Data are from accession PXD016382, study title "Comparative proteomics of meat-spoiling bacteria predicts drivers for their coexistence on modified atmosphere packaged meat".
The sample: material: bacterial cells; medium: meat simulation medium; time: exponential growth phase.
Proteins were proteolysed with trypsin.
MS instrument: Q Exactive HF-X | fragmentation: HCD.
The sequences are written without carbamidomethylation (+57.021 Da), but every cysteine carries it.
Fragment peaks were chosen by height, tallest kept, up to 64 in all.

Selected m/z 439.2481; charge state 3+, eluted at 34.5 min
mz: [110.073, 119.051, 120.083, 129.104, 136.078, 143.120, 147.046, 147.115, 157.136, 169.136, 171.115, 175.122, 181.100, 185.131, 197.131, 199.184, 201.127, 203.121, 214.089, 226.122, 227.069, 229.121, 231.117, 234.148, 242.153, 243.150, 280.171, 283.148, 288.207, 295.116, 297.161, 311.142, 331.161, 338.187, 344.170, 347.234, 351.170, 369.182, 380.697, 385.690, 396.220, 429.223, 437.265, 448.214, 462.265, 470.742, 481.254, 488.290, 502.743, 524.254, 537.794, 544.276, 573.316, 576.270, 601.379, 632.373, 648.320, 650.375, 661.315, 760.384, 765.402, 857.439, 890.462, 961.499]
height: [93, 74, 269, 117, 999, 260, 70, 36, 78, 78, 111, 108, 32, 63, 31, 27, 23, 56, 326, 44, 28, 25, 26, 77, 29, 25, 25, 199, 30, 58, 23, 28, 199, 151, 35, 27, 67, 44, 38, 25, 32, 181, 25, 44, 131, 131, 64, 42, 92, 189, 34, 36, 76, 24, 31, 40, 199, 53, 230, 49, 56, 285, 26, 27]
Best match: AVALANKPNFDR
Chance of being right: 0.85
Modifications: none | Intensity explained: 20% | Bond coverage: 6 of 11 | Termini: one end was not made by the enzyme
Ion assignments: Imm-F = 120.083; a2 = 143.120; b2 = 171.115; y1 = 175.122; b3 = 242.153; y8(2+) = 481.254; y9(2+) = 537.794; y10(2+) = 573.316; y5 = 648.320; y7 = 890.462; y8 = 961.499